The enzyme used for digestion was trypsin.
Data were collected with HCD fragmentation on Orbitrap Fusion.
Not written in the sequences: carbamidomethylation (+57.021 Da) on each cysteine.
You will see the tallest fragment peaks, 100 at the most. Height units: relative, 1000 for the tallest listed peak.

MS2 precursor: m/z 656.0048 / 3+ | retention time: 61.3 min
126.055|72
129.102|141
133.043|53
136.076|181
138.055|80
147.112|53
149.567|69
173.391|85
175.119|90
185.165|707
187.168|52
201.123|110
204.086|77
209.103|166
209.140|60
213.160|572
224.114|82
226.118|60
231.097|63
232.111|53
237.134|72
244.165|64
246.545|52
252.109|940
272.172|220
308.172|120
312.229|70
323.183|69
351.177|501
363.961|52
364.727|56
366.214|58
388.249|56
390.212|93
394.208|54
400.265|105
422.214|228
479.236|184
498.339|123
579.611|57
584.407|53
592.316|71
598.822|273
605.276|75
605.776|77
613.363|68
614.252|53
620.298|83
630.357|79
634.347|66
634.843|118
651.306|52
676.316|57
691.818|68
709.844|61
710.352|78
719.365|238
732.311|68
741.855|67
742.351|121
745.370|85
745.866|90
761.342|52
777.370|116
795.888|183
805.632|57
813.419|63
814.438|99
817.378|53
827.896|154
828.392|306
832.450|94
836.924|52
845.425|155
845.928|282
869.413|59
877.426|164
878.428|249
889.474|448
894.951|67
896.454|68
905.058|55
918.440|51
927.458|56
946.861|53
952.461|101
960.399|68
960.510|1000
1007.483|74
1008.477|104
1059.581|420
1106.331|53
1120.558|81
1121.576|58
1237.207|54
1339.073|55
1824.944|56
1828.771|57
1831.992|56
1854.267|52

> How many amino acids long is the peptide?
17 residues.

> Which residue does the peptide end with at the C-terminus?
That is arginine (R).

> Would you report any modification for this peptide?
Yes. Modification(s): oxidation on M8 and oxidation on M12.

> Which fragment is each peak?
y1 (175.119), a2 (185.165), b2 (213.160), y2 (272.172), b3 (312.229), y3 (400.265), y5 (630.357), y12++ (741.855), y12++ 13C (742.351), y13-CH4SO++ (745.370), y13-CH4SO++ 13C (745.866), y13++ (777.370), y14-CH4SO++ (795.888), y7-CH4SO (814.438), y14++ (827.896), y14++ 13C (828.392), y15-CH4SO++ (845.425), y15-CH4SO++ 13C (845.928), y15++ (877.426), y7 (878.428), b16++ (896.454), y16-NH3++ (918.440), y8 (1007.483), y9 (1120.558)

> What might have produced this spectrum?
- IVVTATNM(ox)LETM(ox)TEKPR 99%

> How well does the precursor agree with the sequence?
By calculation the m/z is 656.0043, which means an error of +0.7 ppm.

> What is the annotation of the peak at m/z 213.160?
m/z 213.160 is assigned as b2, that is, the first 2 residues (IV), charge 1+.

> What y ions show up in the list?
y1, y2, y3, y5, y7, y8, y9, y12, y13, y14 and y15.

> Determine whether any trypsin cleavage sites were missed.
No, none.